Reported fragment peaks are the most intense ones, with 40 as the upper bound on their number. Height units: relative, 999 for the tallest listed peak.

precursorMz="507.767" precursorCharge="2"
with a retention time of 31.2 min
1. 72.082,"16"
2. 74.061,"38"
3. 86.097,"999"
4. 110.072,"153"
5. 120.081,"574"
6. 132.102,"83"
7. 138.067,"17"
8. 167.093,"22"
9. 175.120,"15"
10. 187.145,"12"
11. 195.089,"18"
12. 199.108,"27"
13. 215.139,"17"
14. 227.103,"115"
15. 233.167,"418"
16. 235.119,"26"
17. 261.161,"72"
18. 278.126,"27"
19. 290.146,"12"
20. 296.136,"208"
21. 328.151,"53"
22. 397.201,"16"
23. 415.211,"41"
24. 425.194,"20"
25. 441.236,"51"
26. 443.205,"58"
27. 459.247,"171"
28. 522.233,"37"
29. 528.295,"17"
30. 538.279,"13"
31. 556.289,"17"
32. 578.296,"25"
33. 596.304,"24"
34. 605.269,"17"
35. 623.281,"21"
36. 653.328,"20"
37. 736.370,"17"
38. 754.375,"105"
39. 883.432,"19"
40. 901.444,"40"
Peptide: LFTGHPETL (prob. 0.99)
Molecular formula: C47H71N11O14; Monoisotopic mass: 1013.5182 Da; Cleavages seen: 5 of 8; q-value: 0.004; Neutral mass: 1013.519 Da; Peptide ends: one end was not made by the enzyme; Order taken from the database: T3-G4, P6-T8
Fragment annotation: y1 (132.10), y4 (459.25), y5 (596.30), y7 (754.38), y8 (901.44), b2 (261.16), b5 (556.29), b8 (883.43), y2-H2O (215.14), y4-H2O (441.24), y5-H2O (578.30), y7-H2O (736.37), b5-H2O (538.28), a2 (233.17), a5 (528.30), internal GH-CO (167.09), internal GH (195.09), internal PE-CO (199.11), internal PE (227.10), internal HP (235.12), internal TGH-H2O (278.13), internal TGH (296.14), internal PET (328.15), internal FTGH (443.21), imm. T (74.06), imm. L/I (86.10), imm. H (110.07), imm. F (120.08)

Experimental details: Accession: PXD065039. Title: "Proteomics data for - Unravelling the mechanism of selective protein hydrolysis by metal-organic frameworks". The biological material was derived from Bos taurus. The sample: material: purified myoglobin; treatment: UiO-66 hydrolysis. The proteins had been digested by trypsin. The data come from Q Exactive HF.